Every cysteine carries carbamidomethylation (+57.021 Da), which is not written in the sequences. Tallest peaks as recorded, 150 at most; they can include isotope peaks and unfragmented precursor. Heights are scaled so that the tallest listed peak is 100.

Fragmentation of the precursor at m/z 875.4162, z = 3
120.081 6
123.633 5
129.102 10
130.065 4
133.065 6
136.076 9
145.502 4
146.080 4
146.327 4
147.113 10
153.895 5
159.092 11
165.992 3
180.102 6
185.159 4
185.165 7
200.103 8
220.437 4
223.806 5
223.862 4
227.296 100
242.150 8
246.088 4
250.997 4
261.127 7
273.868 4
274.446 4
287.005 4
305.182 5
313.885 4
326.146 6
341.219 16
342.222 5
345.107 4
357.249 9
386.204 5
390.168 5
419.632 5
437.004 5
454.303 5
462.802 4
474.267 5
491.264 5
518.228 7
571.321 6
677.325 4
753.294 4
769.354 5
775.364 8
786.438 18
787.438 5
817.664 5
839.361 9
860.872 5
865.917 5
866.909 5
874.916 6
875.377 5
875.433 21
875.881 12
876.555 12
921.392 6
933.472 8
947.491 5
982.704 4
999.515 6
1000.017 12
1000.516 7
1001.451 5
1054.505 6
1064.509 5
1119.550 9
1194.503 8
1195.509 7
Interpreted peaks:
147.113  y1 +K
357.249  y3 +PL
786.438  y8
933.472  y9 +M[Oxidation]
1119.550  y10 +W
261.127  b2 +LM[Oxidation]
390.168  b3 +E
518.228  b4 +Q
839.361  b7 +YGT
129.102  y1-H2O
775.364  b7-CH4SO
326.146  int. PNN
136.076  immonium Y
159.092  immonium W
787.438  y8 M+1
Possible sequences:
  LM[Oxidation]EQYGTPNNIDIWM[Oxidation]GGVSEPLK | 90%
Monoisotopic mass: 2623.2298 Da | Cleavages seen: 9 of 22 | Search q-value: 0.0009 | Protein match: Myeloperoxidase (MPO, P05164) | Location: 630-652 | Order not fixed by the main ion series: L1-M2, Y5-T7, P8-I13, G16-E20, P21-L22
Probable second peptide in the scan: VLQLTSWDEDAWASK/2 at m/z 874.93, with y3 305.182, b3 341.219, b4 454.303, y4 491.264, y6 677.325, y8 921.392, y10 1194.503

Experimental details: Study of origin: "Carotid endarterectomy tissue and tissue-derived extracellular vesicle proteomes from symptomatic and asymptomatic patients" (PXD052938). Species of origin: Homo sapiens. Enzyme used for proteolysis: trypsin. Acquired on Orbitrap Exploris 480 with HCD.